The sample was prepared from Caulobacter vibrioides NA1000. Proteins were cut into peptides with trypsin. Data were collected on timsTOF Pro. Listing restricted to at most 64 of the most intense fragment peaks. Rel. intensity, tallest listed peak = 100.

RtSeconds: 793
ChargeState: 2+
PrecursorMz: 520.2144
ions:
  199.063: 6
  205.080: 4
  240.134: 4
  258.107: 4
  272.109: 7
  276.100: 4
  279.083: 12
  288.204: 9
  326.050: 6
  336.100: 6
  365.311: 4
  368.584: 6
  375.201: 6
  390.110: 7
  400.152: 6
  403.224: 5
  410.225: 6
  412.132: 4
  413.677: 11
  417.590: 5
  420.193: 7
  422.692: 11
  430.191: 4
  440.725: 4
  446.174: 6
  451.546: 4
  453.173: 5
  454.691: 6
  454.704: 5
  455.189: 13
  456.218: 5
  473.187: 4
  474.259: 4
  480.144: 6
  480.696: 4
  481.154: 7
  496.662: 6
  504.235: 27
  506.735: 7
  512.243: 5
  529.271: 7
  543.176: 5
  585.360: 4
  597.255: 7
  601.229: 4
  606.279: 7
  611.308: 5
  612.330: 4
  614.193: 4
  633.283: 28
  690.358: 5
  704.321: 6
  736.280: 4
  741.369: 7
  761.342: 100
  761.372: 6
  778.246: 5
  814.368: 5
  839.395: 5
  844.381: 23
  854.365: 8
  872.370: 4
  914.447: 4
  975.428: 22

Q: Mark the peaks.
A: y3+ +AER at 375.201, y4+ +E at 504.235, y5+ +E at 633.283, y6+ +A at 704.321, y7+ +G at 761.342, y8++ +M[+15.9949] at 454.691, b2+ +MM[+15.9949] at 279.083, b3+ +G at 336.100, y8-CH4SO+ at 844.381, y8-CH4SO++ at 422.692, y8-NH3++ at 446.174, b6-CH4SO+ at 601.229, internal-GAE at 258.107, internal-M[+15.9949]GA at 276.100

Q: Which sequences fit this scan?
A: MM[+15.9949]GAEEAER
Probability correct: 0.85
Next best: M[+15.9949]MGAEEAER - 0.15